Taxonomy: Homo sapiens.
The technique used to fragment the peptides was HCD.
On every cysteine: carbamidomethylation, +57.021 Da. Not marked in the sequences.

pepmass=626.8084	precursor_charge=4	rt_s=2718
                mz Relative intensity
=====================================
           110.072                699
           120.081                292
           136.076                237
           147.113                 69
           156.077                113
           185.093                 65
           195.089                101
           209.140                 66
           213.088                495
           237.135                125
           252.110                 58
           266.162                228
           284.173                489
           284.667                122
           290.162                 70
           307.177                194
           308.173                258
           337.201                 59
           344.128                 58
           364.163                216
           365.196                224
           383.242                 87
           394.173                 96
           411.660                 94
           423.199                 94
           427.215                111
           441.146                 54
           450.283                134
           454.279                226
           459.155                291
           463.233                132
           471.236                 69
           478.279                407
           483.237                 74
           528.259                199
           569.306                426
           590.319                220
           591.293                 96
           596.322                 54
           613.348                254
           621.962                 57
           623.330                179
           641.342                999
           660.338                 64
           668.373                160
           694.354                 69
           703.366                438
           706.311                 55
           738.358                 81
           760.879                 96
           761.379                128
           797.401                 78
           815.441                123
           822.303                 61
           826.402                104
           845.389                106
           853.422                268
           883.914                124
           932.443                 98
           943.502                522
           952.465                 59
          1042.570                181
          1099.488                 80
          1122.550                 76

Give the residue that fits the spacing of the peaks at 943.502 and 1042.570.
That is a gap of 99.068, so it matches valine (V) (residue mass 99.068).

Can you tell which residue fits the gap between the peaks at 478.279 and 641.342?
The interval measures 163.063 and matches tyrosine (Y), residue mass 163.063.

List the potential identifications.
LGHGLYPDMDPEHVGAFVDAVHK
Probability correct: 99%

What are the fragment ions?
imm. H 110.07, imm. F 120.08, imm. Y 136.08, y1 147.11, internal PD-CO 185.09, internal GH 195.09, internal HV-CO 209.14, internal PD 213.09, internal HV 237.14, internal GHG 252.11, y2-H2O 266.16, y2 284.17, b3-H2O 290.16, b3 308.17, a4 337.20, internal PDM 344.13, internal PEH 364.16, b4 365.20, y3 383.24, internal EHVG 423.20, b8 2+ 427.22, a5 450.28, y4 454.28, internal PDMD 459.16, internal PEHV 463.23, internal HGLY 471.24, b5 478.28, y5 569.31, y11 2+ 590.32, internal PEHVGA 591.29, a6 613.35, y17 3+ 621.96, b6-H2O 623.33, b6 641.34, y6 668.37, y13-H2O 2+ 694.35, y13 2+ 703.37, y14 2+ 760.88, y14 2+ iso1 761.38, y7 815.44, y15 2+ 826.40, b16 2+ 845.39, b8 853.42, y16 2+ 883.91, y17 2+ 932.44, y9 943.50, y10 1042.57, b10 1099.49

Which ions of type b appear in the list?
b3, b4, b5, b6, b8, b10 and b16.

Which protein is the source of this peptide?
Uroporphyrinogen decarboxylase (UROD, P06132), residues 337 to 359.

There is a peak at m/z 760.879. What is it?
Assignment for m/z 760.879: y14 2+, i.e. the last 14 residues (DPEHVGAFVDAVHK), charge 2+.

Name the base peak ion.
That peak, m/z 641.342, is b6: the first 6 residues (LGHGLY), charge 1+.